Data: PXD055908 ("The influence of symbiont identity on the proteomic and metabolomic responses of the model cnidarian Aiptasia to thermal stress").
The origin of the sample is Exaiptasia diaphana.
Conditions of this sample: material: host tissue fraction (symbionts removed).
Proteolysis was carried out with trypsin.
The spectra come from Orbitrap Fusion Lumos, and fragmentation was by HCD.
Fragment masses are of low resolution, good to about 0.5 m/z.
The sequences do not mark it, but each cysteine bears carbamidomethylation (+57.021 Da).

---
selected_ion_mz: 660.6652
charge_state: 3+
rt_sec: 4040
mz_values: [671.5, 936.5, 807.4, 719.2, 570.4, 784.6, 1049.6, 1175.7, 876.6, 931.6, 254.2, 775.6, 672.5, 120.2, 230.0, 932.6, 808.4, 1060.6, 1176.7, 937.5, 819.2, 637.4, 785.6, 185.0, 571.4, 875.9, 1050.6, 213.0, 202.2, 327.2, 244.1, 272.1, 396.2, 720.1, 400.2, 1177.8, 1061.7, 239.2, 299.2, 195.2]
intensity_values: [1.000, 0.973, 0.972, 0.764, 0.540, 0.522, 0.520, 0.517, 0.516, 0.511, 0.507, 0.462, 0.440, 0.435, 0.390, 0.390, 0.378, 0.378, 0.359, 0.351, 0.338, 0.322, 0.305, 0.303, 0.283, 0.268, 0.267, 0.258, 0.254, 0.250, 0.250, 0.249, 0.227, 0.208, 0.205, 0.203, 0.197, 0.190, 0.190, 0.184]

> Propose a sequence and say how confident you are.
{"DNGGSLNFDEFLTGLRPK": 0.99}

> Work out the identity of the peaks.
244.1 y2, 400.2 y3, 570.4 y5, 671.5 y6, 784.6 y7, 931.6 y8, 1060.6 y9, 1175.7 y10, 719.2 y12++, 775.6 y13++, 819.2 y14++, 875.9 y16++, 230.0 b2, 1049.6 b10, 213.0 b2-NH3, 202.2 a2, 327.2 b4-NH3 or y6-H2O++, 120.2 immonium F, 672.5 y6 iso1, 785.6 y7 iso1, 932.6 y8 iso1, 1050.6 b10 iso1, 1061.7 y9 iso1, 1176.7 y10 iso1

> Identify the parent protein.
EF-hand domain-containing protein (A0A913X2K3), residues 88 to 105.